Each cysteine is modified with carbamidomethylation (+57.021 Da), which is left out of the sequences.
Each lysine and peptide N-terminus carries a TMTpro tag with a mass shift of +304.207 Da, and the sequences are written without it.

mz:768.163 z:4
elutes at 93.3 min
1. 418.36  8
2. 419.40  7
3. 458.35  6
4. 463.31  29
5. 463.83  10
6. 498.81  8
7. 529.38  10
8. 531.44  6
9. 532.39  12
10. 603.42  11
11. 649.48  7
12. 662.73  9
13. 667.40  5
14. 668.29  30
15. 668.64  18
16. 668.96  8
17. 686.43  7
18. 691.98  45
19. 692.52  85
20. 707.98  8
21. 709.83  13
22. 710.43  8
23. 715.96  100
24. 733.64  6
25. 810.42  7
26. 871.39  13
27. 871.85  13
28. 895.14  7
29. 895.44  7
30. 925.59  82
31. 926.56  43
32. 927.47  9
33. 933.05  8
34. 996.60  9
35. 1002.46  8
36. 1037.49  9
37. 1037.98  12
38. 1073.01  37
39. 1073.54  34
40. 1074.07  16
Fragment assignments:
458.35	y4
463.31	a2 or y9(2+)
498.81	y10(2+)
529.38	y5
810.42	y8-H2O
871.85	b14(2+)
925.59	y9
926.56	y9 iso1
996.60	y10
1037.98	b18(2+)
1073.01	b19(2+)
Call: VSVDTLEGNLHSGQFGGAAPDALAALVR
Conf.: weak, 60%
Close rivals: none of these (weak, 40%)

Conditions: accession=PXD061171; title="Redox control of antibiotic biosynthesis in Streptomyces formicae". The sample derives from Streptomyces formicae. Experimental condition: material: whole-cell biomass; medium: SFM agar; time: 5 days growth. Protease used: trypsin. Run on Orbitrap Eclipse, fragmented with CID. The fragment scans are low resolution (about ±0.5 m/z).